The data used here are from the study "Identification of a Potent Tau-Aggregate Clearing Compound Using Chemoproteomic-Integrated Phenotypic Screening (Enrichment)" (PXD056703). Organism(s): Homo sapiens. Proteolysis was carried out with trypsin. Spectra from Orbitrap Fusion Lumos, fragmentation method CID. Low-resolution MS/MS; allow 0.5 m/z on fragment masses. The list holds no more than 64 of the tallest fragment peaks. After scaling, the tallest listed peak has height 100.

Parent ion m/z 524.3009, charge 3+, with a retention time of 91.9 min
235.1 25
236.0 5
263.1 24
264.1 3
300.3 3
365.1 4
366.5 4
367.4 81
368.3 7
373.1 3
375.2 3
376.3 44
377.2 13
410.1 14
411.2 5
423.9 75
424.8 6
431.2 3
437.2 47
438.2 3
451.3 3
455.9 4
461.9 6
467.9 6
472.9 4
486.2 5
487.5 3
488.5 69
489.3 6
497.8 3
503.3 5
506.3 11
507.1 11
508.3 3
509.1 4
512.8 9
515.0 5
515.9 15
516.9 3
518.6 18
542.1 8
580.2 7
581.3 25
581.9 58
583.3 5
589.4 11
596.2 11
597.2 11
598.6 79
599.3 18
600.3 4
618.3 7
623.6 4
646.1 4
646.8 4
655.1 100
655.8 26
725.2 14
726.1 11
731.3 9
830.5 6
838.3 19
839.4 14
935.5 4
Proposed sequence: DFFDAEIK(tmt)K(tmt) [confident, 99%]
Modified residues: a TMT 6/10/11-plex tag on K8 and a TMT 6/10/11-plex tag on K9
Calculated mass: 1569.8808 Da
Mass error: +0.0 ppm
Intensity explained: 66%
Bond coverage: 6 of 8
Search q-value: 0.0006
Source protein: Bifunctional glutamate/proline--tRNA ligase (EPRS1, P07814)
Residues: 1062-1070
Species: Homo sapiens
Stretches of unproven order: D1-F2, D4-A5
Annotation: 655.1 y_7²⁺ | 367.4 y_2²⁺ | 598.6 b_8²⁺ | 423.9 y_3²⁺ | 488.5 y_4²⁺ | 437.2 y_7³⁺ | 376.3 y_1 | 581.3 y_6²⁺ | 235.1 a_2 | 263.1 b_2 | 838.3 b_7 | 518.6 prec-H2O³⁺ | 725.2 b_6 | 410.1 b_3 | 377.2 y_1 iso1 | 589.4 b_8-H2O²⁺ | 596.2 b_5 | 411.2 b_3 iso1